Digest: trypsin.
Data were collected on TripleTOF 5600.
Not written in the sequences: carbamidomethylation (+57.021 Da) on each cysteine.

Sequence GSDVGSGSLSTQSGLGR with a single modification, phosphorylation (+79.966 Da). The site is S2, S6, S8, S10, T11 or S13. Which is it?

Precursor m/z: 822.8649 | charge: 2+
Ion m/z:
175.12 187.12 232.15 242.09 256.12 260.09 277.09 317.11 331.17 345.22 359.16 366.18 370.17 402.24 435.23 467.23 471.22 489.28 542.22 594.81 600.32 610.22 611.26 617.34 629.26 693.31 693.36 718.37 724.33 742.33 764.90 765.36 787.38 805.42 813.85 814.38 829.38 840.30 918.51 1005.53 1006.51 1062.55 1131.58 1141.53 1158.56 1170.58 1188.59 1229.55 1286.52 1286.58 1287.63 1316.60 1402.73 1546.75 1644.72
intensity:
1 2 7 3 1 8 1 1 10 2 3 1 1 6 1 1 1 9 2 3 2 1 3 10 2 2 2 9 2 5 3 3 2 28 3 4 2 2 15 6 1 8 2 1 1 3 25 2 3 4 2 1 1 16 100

The fragment evidence, y10 at 1005.53 and y11 at 1062.55, agrees with S6 but not with S8. Ion(s) b3 at 260.09, b4 at 359.16 and y13 at 1286.58: match for S6, no match for S2. Localization to S6 is in line with y8 at 805.42, y9 at 918.51 and y11 at 1062.55; localization to S10 is not. The site turns out to be S6: GSDVGS(ph)GSLSTQSGLGR.

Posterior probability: 99%
Assignments:
y1: 175.12
b3: 260.09
y3: 345.22
b4: 359.16
y4: 402.24
y5: 489.28
b7-H3PO4: 542.22
y13-H3PO4++: 594.81
y6-NH3: 600.32
y6: 617.34
b8-H3PO4: 629.26
y14++: 693.31
y7: 718.37
b9-H3PO4: 742.33
y8: 805.42
prec-H2O++: 813.85
b10-H3PO4: 829.38
b9: 840.30
y9: 918.51
y10: 1005.53
y11: 1062.55
y12-H3PO4: 1131.58
y13-H3PO4: 1188.59
y12: 1229.55
y13: 1286.58
prec: 1644.72